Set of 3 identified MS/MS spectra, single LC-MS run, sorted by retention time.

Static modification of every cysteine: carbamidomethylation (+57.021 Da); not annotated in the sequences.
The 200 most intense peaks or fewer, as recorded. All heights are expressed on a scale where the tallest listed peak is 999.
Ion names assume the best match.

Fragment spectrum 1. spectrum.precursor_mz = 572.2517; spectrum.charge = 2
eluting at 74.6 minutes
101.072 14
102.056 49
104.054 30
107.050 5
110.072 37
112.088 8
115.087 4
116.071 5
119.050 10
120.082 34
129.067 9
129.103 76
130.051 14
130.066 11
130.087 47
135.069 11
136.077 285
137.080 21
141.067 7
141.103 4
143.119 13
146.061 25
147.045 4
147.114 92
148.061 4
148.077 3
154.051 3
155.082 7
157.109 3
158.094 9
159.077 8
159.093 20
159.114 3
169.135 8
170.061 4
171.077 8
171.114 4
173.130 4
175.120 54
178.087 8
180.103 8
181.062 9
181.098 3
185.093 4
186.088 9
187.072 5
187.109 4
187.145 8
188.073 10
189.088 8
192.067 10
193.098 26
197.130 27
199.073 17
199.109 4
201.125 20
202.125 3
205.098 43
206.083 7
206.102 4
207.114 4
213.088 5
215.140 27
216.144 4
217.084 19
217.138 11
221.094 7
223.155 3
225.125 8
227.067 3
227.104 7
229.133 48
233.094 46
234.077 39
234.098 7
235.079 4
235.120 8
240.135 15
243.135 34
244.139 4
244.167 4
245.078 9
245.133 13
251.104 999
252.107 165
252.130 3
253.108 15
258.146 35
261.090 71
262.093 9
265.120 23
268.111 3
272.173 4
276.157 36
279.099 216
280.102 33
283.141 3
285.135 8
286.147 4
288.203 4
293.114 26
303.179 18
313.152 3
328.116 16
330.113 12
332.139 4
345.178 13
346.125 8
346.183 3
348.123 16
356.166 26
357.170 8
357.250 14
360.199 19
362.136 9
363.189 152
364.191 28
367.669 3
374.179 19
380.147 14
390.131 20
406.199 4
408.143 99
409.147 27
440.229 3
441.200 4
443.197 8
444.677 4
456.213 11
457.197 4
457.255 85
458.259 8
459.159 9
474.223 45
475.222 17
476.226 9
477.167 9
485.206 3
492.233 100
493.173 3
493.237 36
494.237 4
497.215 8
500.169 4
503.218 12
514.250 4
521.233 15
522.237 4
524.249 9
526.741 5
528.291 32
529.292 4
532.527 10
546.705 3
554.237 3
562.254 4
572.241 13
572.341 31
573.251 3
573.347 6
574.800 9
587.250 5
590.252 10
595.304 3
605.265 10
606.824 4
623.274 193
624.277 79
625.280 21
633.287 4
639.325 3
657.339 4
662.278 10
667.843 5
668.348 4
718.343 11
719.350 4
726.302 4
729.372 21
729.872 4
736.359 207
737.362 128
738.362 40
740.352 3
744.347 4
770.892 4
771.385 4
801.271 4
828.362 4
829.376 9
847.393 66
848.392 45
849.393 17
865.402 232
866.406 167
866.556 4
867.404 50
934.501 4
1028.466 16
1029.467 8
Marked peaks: 147.114 y1 | 276.157 y2 | 363.189 y3 | 492.233 y4 | 623.274 y5 | 736.359 y6 | 865.402 y7 | 1028.466 y8 | 279.099 b2 | 408.143 b3 | 129.103 y1-18 | 130.087 y1-17 | 258.146 y2-18 | 345.178 y3-18 | 474.223 y4-18 | 605.265 y5-18 | 718.343 y6-18 | 847.393 y7-18 | 261.090 b2-18 | 390.131 b3-18 | 503.218 b4-18 | 251.104 a2 | 380.147 a3 | 189.088 internal ES-28 | 199.073 internal ES-18 | 215.140 internal EL-28 | 217.084 internal ES | 217.138 internal LM-28 | 225.125 internal EL-18 | 243.135 internal EL | 245.133 internal LM | 265.120 internal YE-28 | 293.114 internal YE | 328.116 internal ESE-18 | 330.113 internal MES-18 | 346.125 internal ESE | 348.123 internal MES | 356.166 internal ELM-18 | 374.179 internal ELM | 406.199 internal YEL | 477.167 internal MESE | 102.056 Imm-E | 104.054 Imm-M | 136.077 Imm-Y | 137.080 Imm-Y M+1 | 216.144 internal EL-28 M+1 | 244.139 internal EL M+1 | 252.107 a2 M+1 | 253.108 a2 M+2 | 262.093 b2-18 M+1 | 280.102 b2 M+1 | 346.183 y3-18 M+1 | 357.170 internal ELM-18 M+1 | 364.191 y3 M+1 | 409.147 b3 M+1 | 475.222 y4-18 M+1 | 476.226 y4-18 M+2 | 493.237 y4 M+1 | 494.237 y4 M+2 | 624.277 y5 M+1 | 625.280 y5 M+2 | 719.350 y6-18 M+1 | 737.362 y6 M+1 | 738.362 y6 M+2 | 848.392 y7-18 M+1 | 849.393 y7-18 M+2 | 866.406 y7 M+1 | 867.404 y7 M+2 | 1029.467 y8 M+1
ID: N(deam)YELMESEK
Conf.: 99%

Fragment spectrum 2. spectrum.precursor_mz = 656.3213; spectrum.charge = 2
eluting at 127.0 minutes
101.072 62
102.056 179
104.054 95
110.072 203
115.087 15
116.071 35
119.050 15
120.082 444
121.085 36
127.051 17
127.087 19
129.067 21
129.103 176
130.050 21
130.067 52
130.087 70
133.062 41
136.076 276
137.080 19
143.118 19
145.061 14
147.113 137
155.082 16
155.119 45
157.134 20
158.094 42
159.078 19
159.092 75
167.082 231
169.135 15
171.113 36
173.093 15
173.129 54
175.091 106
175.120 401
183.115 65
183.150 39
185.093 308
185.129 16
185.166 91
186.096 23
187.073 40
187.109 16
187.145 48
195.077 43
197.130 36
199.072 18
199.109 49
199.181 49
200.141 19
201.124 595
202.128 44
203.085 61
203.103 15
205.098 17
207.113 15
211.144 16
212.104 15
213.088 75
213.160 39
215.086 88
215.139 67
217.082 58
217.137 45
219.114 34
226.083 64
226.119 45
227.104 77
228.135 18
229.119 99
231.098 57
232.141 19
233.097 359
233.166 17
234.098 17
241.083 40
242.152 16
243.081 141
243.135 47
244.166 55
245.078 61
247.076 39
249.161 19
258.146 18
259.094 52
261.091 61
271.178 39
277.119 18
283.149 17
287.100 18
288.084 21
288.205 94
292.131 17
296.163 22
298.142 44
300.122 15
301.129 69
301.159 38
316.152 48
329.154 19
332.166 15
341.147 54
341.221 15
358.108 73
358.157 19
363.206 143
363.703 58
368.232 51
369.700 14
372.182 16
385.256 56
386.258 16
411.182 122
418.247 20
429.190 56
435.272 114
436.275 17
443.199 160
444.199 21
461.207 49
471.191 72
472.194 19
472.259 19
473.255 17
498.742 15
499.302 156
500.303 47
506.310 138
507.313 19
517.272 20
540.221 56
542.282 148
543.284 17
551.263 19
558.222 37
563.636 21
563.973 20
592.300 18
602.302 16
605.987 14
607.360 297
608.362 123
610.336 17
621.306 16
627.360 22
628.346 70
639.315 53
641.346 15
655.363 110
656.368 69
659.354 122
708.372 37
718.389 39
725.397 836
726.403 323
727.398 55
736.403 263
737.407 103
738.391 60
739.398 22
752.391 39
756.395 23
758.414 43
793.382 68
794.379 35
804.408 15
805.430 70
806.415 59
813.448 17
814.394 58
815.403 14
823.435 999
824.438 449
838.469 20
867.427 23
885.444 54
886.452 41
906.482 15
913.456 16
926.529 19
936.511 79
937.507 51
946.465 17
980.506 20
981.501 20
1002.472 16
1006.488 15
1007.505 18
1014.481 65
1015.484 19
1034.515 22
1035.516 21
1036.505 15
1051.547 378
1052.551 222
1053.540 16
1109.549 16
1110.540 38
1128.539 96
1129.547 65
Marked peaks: 175.120 y1 | 288.205 y2 | 435.272 y3 | 506.310 y4 | 607.360 y5 | 736.403 y6 | 823.435 y7 | 936.511 y8 | 1051.547 y9 | 261.091 b2 | 158.094 y1-17 | 271.178 y2-17 | 418.247 y3-17 | 718.389 y6-18 | 805.430 y7-18 | 806.415 y7-17 | 1034.515 y9-17 | 517.272 y9-18(2+) | 243.081 b2-18 | 358.108 b3-18 | 471.191 b4-18 | 558.222 b5-18 | 102.056 a1 | 233.097 a2 | 298.142 internal N(deam)LS-18 | 316.152 internal N(deam)LS | 104.054 Imm-M | 120.082 Imm-F | 121.085 Imm-F M+1 | 234.098 a2 M+1 | 436.275 y3 M+1 | 472.194 b4-18 M+1 | 507.313 y4 M+1 | 608.362 y5 M+1 | 737.407 y6 M+1 | 824.438 y7 M+1 | 937.507 y8 M+1 | 1035.516 y9-17 M+1 | 1052.551 y9 M+1
ID: EMN(deam)LSETAFIR
Conf.: 99%

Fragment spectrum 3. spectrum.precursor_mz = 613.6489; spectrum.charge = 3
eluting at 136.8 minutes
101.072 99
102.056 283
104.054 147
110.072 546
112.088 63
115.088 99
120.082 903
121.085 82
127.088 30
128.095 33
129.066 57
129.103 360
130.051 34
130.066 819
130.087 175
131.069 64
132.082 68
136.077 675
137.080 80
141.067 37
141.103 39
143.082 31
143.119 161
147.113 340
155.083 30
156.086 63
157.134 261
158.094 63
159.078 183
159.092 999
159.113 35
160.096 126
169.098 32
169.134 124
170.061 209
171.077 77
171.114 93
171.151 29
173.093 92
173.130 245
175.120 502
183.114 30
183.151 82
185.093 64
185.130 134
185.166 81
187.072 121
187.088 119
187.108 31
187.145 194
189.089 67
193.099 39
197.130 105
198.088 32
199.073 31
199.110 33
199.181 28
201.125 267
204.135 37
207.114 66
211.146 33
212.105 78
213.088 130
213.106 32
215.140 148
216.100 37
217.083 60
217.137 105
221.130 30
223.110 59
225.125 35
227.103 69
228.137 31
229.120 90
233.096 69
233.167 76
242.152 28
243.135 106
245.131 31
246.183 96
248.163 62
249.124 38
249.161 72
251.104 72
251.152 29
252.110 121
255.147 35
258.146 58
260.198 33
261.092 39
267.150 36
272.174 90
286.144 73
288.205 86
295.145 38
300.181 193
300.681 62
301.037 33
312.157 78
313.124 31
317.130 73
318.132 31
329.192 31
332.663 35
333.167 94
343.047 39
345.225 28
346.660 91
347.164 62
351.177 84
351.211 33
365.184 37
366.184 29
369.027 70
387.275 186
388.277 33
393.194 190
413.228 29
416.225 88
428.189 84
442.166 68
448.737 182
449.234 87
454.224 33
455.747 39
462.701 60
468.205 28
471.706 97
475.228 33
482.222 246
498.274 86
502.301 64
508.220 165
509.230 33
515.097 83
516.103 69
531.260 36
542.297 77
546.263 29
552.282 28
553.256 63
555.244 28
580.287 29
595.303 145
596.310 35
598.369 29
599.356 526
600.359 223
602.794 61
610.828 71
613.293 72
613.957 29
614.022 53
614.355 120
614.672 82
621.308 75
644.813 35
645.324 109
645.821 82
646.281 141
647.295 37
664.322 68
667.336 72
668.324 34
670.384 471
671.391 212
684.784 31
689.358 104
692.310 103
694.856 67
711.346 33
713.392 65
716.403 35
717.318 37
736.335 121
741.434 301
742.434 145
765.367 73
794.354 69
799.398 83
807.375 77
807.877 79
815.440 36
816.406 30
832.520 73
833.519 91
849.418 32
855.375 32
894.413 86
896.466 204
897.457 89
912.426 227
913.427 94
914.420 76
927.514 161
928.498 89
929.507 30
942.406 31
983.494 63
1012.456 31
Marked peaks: 175.120 y1 | 288.205 y2 | 387.275 y3 | 502.301 y4 | 599.356 y5 | 300.181 y5(2+) | 670.384 y6 | 741.434 y7 | 927.514 y8 | 252.110 b2 | 351.177 b3 | 482.222 b4 | 595.303 b5 | 912.426 b8 | 158.094 y1-17 | 243.135 y4-17(2+) | 455.747 y8-17(2+) | 333.167 b3-18 | 233.096 b4-17(2+) | 664.322 b6-18 | 332.663 b6-18(2+) | 765.367 b7-18 | 894.413 b8-18 | 454.224 a4 | 312.157 internal PN(deam)V | 318.132 internal STE | 102.056 Imm-E | 104.054 Imm-M | 110.072 Imm-H | 112.088 Imm-R-17 | 159.092 Imm-W | 160.096 Imm-W M+1 | 300.681 y5(2+) M+1 | 388.277 y3 M+1 | 596.310 b5 M+1 | 600.359 y5 M+1 | 671.391 y6 M+1 | 742.434 y7 M+1 | 913.427 b8 M+1
ID: HNVMISTEWAAPN(deam)VLR
Conf.: 99%

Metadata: Sample organism: Homo sapiens. Sample details: method: Q Exactive, LC-MS/MS. Proteins were proteolysed with trypsin. Fragmentation was carried out by HCD.